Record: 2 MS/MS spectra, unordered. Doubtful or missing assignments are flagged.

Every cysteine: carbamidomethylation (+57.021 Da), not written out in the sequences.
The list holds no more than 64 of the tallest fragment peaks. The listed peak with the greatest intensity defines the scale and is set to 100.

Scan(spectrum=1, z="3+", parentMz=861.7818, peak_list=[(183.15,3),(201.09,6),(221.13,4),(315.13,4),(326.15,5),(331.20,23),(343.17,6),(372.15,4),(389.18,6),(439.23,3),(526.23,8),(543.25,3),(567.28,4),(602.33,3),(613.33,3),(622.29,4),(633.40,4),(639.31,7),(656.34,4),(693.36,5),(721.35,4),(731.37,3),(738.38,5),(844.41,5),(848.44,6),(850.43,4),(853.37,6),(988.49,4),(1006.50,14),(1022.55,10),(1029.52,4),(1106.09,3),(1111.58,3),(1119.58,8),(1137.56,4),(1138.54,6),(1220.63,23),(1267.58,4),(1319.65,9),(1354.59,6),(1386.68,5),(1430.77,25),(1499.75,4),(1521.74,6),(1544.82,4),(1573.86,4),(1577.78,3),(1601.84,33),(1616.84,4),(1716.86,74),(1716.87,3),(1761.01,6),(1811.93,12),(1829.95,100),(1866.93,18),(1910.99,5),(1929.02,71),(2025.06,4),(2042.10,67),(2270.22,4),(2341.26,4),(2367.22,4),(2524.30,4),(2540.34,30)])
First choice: no reliable match

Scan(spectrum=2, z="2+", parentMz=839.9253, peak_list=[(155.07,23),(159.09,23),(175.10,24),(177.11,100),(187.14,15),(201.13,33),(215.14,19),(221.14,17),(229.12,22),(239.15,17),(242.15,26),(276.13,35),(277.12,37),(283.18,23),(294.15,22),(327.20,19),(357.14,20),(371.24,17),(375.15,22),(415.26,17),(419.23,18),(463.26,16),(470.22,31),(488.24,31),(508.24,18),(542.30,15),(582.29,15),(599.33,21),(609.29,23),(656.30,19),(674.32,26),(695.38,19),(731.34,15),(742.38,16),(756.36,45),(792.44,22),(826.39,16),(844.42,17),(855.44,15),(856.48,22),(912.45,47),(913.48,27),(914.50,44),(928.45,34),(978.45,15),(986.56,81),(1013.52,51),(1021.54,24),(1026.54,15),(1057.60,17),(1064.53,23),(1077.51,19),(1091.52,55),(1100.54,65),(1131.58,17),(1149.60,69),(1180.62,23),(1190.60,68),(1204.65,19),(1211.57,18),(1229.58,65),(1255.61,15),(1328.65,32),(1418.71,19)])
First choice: none found

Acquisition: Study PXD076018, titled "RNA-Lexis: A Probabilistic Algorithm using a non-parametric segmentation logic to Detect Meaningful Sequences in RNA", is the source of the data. The biological material was derived from Homo sapiens. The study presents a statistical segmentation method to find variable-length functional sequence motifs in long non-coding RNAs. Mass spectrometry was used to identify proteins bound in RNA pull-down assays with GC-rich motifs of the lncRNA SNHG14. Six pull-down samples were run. RNA pull-down; on-bead reduction (DTT), alkylation (iodoacetamide) in urea, trypsin digestion overnight; Evosep One 30 samples/day (44 min) on 15 cm C18 column; Orbitrap Exploris 480, positive mode, top-20 HCD data-dependent acquisition. Proteins were cut into peptides with trypsin. Tandem mass spectra were obtained on Orbitrap Exploris 480. Processing: isotope clusters collapsed and converted to charge 1; other peaks left as measured.